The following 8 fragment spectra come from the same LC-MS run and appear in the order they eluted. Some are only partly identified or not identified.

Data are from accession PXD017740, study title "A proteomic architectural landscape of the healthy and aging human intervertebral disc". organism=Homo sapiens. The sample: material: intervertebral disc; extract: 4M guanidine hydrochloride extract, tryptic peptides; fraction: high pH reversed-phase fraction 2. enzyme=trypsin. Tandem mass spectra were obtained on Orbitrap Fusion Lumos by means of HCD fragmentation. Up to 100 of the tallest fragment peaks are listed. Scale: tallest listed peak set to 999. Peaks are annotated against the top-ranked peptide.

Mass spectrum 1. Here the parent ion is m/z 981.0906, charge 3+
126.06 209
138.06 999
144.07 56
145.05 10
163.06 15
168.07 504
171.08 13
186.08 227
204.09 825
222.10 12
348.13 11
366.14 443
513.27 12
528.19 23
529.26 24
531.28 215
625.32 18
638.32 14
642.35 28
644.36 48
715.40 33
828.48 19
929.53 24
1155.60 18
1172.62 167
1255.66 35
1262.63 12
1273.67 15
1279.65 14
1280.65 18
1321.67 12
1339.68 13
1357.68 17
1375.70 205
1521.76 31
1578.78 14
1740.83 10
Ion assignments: 138.06 (ox HexNAc fragment), 144.07 (ox HexNAc fragment), 168.07 (ox HexNAc-2H2O), 186.08 (ox HexNAc-H2O), 204.09 (ox HexNAc), 366.14 (ox HexHexNAc), 513.27 (y5-H2O), 528.19 (ox Hex2HexNAc), 529.26 (b5), 531.28 (y5), 625.32 (b6-NH3), 642.35 (b6), 644.36 (y6), 715.40 (y7), 828.48 (y8), 929.53 (y9), 1172.62 (Y0), 1375.70 (Y1), 1521.76 (Y1+Fuc), 1578.78 (Y2), 1740.83 (Y3)
Proposed peptide: N[Glycan:HexNAc4Hex5Fuc1]ETLALPAESK
Match confidence: probable, 90%
Monoisotopic mass: 2940.2480 Da; Mass error: +0.7 ppm; Backbone bonds with an ion: 5 of 10; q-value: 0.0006; Source protein: Target of Nesh-SH3 (ABI3BP, Q7Z7G0); Position in protein: 306-316; Protein's organism: Homo sapiens

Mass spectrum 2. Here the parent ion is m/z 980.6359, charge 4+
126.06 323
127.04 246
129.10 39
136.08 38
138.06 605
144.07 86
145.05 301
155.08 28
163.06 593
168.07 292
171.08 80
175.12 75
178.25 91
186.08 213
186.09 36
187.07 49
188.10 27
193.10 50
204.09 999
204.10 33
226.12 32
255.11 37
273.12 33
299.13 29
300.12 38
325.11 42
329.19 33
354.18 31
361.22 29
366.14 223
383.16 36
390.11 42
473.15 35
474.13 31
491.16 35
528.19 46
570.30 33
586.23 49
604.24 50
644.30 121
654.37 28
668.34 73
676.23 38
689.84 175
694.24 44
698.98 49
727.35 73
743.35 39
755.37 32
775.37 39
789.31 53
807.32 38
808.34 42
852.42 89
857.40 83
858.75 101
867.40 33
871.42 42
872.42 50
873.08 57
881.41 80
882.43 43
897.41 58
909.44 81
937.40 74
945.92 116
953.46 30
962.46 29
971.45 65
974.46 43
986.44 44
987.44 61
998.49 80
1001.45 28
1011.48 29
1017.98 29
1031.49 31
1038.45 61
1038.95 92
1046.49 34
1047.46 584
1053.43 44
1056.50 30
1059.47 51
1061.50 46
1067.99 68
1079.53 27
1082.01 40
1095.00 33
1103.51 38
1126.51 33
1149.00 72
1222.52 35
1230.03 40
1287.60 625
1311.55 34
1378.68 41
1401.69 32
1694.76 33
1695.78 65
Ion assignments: 136.08 (immonium Y), 138.06 (ox HexNAc fragment), 144.07 (ox HexNAc fragment), 168.07 (ox HexNAc-2H2O), 175.12 (y1), 186.08 (ox HexNAc-H2O), 204.09 (ox HexNAc), 366.14 (ox HexHexNAc), 390.11 (b3), 473.15 (b4-H2O), 474.13 (b4-NH3), 491.16 (b4), 528.19 (ox Hex2HexNAc), 586.23 (b5-H2O), 604.24 (b5), 644.30 (y10++), 654.37 (y5), 945.92 (Y0++), 1047.46 (Y1++), 1061.50 (y8), 1149.00 (Y2++), 1230.03 (Y3++), 1287.60 (y10)
Proposed peptide: C[Carbamidomethyl]N[Glycan:HexNAc2Hex10]DTIPEDYETHQLR with an M+2 precursor
Match confidence: probable, 90%
Monoisotopic mass: 3916.5084 Da; Backbone bonds with an ion: 6 of 14; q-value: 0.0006; Source protein: Cartilage oligomeric matrix protein (COMP, P49747); Position in protein: 741-755; Protein's organism: Homo sapiens

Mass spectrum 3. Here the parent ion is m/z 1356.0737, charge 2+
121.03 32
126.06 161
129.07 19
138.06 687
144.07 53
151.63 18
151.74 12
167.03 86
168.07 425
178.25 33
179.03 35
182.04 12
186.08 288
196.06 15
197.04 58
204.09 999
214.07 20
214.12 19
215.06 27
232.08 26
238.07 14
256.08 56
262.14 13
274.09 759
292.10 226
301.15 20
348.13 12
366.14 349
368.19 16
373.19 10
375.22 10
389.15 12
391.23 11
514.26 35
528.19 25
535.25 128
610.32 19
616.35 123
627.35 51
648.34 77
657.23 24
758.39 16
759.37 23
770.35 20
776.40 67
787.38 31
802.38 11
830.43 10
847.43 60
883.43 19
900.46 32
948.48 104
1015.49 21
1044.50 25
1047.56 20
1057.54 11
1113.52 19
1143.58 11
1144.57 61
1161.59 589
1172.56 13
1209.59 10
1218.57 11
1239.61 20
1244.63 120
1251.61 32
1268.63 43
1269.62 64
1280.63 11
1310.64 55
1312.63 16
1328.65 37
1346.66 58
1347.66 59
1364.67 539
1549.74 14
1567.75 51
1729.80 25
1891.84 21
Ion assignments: 138.06 (ox HexNAc fragment), 144.07 (ox HexNAc fragment), 168.07 (ox HexNAc-2H2O), 186.08 (ox HexNAc-H2O), 204.09 (ox HexNAc), 214.12 (b2), 262.14 (y2), 274.09 (ox NeuAc-H2O), 292.10 (ox NeuAc), 301.15 (int TAQ), 366.14 (ox HexHexNAc), 368.19 (b4-H2O), 375.22 (y3), 389.15 (int C[Carbamidomethyl]ID), 514.26 (b5), 528.19 (ox Hex2HexNAc), 535.25 (y4), 610.32 (b6-NH3), 627.35 (b6), 648.34 (y5), 657.23 (ox HexHexNAcNeuAc), 758.39 (y6-H2O), 759.37 (y6-NH3), 770.35 (b7-NH3), 776.40 (y6), 787.38 (b7), 847.43 (y7), 883.43 (b8-NH3), 900.46 (b8), 948.48 (y8), 1015.49 (b9), 1047.56 (y9), 1161.59 (Y0), 1364.67 (Y1), 1567.75 (Y2), 1729.80 (Y3), 1891.84 (Y4)
Proposed peptide: N[Glycan:HexNAc3Hex4NeuAc1]VTAQIC[Carbamidomethyl]IDK with an M+1 precursor
Match confidence: probable, 90%
Monoisotopic mass: 2709.1308 Da; Backbone bonds with an ion: 9 of 9; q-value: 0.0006; Source protein: Collagen alpha-1(VI) chain (COL6A1, P12109); Position in protein: 804-813; Protein's organism: Homo sapiens

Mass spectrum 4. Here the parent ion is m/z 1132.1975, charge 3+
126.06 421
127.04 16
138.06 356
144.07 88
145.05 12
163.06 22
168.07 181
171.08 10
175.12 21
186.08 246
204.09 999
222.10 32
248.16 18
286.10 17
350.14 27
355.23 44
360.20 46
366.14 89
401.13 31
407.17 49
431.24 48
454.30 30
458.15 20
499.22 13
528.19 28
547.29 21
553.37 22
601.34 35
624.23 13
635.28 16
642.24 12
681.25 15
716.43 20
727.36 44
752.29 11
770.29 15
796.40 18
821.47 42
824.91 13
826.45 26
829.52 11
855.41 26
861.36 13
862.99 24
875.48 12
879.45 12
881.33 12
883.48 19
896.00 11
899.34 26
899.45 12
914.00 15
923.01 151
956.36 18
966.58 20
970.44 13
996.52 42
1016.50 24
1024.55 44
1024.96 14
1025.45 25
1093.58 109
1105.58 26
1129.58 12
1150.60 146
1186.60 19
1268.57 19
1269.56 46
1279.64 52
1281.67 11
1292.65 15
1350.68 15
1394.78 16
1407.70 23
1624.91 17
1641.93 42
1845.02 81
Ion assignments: 138.06 (ox HexNAc fragment), 144.07 (ox HexNAc fragment), 168.07 (ox HexNAc-2H2O), 186.08 (ox HexNAc-H2O), 204.09 (ox HexNAc), 248.16 (y2), 355.23 (b3), 366.14 (ox HexHexNAc), 454.30 (b4), 528.19 (ox Hex2HexNAc), 553.37 (b5), 716.43 (b6), 796.40 (y7-NH3), 821.47 (Y0++), 829.52 (b7), 923.01 (Y1++), 966.58 (b8), 1024.55 (Y2++), 1105.58 (Y3++), 1186.60 (Y4++), 1394.78 (b12), 1641.93 (Y0), 1845.02 (Y1)
Proposed peptide: LLQVVYLHSNNITK carrying about 1753 Da of N-glycan of unsettled composition
Match confidence: probable, 90%

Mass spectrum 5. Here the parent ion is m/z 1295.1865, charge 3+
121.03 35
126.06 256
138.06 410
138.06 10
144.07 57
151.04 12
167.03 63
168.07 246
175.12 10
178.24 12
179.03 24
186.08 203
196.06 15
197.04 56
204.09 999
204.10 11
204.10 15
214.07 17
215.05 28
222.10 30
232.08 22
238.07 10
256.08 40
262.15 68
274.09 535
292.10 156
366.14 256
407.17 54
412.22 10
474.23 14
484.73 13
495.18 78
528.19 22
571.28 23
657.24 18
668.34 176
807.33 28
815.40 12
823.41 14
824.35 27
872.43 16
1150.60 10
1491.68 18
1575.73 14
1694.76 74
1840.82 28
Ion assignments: 138.06 (ox HexNAc fragment), 144.07 (ox HexNAc fragment), 168.07 (ox HexNAc-2H2O), 175.12 (y1), 186.08 (ox HexNAc-H2O), 204.09 (ox HexNAc), 262.15 (y2), 274.09 (ox NeuAc-H2O), 292.10 (ox NeuAc), 366.14 (ox HexHexNAc), 474.23 (y4), 528.19 (ox Hex2HexNAc), 571.28 (y5), 657.24 (ox HexHexNAcNeuAc), 668.34 (y6), 807.33 (b7-NH3), 815.40 (y7), 824.35 (b7), 872.43 (y8), 1491.68 (Y0), 1694.76 (Y1), 1840.82 (Y1+Fuc)
Proposed peptide: FEN[Glycan:HexNAc5Hex4Fuc1NeuAc2]QTGFPPPDSR
Match confidence: probable, 90%
Monoisotopic mass: 3882.5359 Da; Mass error: +0.5 ppm; Backbone bonds with an ion: 7 of 12; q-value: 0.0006; Source protein: Versican core protein (VCAN, P13611); Position in protein: 328-340; Protein's organism: Homo sapiens

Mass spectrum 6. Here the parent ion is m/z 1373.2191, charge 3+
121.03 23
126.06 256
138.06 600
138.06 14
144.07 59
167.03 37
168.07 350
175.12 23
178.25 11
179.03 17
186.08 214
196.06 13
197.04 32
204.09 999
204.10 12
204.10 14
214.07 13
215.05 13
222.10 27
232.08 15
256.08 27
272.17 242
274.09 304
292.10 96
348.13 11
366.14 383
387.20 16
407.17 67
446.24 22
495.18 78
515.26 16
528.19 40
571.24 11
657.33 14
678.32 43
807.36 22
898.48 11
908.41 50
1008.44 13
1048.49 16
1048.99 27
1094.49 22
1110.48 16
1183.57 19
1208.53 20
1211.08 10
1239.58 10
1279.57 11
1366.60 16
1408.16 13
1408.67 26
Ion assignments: no ion series assigned
Proposed peptide: not identified

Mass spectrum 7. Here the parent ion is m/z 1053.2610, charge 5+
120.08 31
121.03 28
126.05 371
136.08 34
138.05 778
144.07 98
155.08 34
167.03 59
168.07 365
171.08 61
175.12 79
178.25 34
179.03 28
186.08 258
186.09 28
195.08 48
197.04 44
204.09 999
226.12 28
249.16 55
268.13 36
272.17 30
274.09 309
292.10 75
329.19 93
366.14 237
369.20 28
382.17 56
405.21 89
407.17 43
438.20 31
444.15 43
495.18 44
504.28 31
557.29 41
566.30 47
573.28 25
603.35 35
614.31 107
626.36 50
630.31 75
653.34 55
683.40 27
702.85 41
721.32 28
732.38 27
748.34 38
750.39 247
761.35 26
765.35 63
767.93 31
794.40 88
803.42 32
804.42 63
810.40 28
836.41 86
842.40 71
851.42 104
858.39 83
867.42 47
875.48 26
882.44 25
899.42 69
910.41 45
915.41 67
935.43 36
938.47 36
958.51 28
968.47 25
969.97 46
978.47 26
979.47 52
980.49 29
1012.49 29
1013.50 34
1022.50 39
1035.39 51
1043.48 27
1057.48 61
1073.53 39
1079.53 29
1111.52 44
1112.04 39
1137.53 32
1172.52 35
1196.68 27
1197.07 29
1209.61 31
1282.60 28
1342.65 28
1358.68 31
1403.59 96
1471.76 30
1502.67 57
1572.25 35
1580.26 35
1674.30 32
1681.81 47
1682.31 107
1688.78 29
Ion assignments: 120.08 (immonium F), 136.08 (immonium Y), 138.05 (ox HexNAc fragment), 144.07 (ox HexNAc fragment), 155.08 (int PG), 168.07 (ox HexNAc-2H2O), 186.08 (ox HexNAc-H2O), 204.09 (ox HexNAc), 249.16 (a2), 366.14 (ox HexHexNAc), 405.21 (b3), 504.28 (b4), 557.29 (b9-NH3++), 603.35 (b5), 614.31 (b10-NH3++), 653.34 (y6), 732.38 (y7-H2O), 750.39 (y7), 910.41 (y8), 1057.48 (y9), 1172.52 (y10), 1197.07 (b21-NH3++), 1358.68 (b11), 1403.59 (y13), 1471.76 (b12), 1502.67 (y14), 1580.26 (Y0++), 1681.81 (Y1++), 1682.31 (Y1++ M+1), 1688.78 (y16)
Proposed peptide: YIQVVYLHNNNISVVGSSDFC[Carbamidomethyl]PPGHNTK plus an N-glycan near 2102 Da; its composition is open, taking the precursor as the M+1 isotope peak
Match confidence: probable, 90%

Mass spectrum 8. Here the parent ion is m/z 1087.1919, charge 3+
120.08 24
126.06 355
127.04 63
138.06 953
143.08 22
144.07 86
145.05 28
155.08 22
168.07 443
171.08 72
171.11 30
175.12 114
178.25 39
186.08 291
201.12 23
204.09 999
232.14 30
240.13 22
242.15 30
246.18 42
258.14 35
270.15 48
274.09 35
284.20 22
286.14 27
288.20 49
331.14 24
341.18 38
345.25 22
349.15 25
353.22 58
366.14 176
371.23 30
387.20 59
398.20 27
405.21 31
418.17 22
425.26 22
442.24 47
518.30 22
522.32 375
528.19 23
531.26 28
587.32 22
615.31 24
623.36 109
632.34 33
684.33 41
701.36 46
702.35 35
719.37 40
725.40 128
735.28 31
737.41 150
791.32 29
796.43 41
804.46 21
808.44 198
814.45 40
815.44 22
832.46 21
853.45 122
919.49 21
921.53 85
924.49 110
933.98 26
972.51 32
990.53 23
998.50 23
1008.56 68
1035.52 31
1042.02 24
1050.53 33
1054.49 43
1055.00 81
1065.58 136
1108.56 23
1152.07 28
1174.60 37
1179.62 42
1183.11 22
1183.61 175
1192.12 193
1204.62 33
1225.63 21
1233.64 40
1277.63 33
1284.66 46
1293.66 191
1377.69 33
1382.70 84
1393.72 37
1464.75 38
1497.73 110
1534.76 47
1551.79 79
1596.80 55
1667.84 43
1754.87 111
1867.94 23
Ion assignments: 120.08 (immonium F), 138.06 (ox HexNAc fragment), 144.07 (ox HexNAc fragment), 168.07 (ox HexNAc-2H2O), 171.11 (b2), 175.12 (y1), 186.08 (ox HexNAc-H2O), 201.12 (int LS), 204.09 (ox HexNAc), 240.13 (int GLS-H2O), 258.14 (int GLS), 284.20 (b3), 286.14 (int AVD), 288.20 (y2), 331.14 (int SFN-H2O), 349.15 (int SFN), 353.22 (b4-H2O), 366.14 (ox HexHexNAc), 371.23 (b4), 405.21 (int GLSF), 425.26 (y3), 518.30 (b5), 522.32 (y4), 528.19 (ox Hex2HexNAc), 615.31 (b6-NH3), 623.36 (y5), 632.34 (b6), 701.36 (b7-H2O), 702.35 (b7-NH3), 719.37 (b7), 737.41 (y6), 804.46 (a8), 808.44 (y7), 814.45 (b8-H2O), 815.44 (b8-NH3), 832.46 (b8), 919.49 (b9), 921.53 (y8), 972.51 (b10-H2O), 990.53 (b10), 998.50 (y19-NH3++), 1008.56 (y9), 1042.02 (y20-NH3++), 1050.53 (y20++), 1065.58 (y10), 1179.62 (y11), 1192.12 (Y0++), 1204.62 (b12), 1277.63 (y12-NH3), 1293.66 (Y1++), 1393.72 (y13), 1464.75 (y14), 1534.76 (y15-NH3), 1551.79 (y15)
Proposed peptide: LGLSFNSISAVDNGSLANTPHLR with an N-glycan of about 876 Da, composition not settled
Match confidence: probable, 90%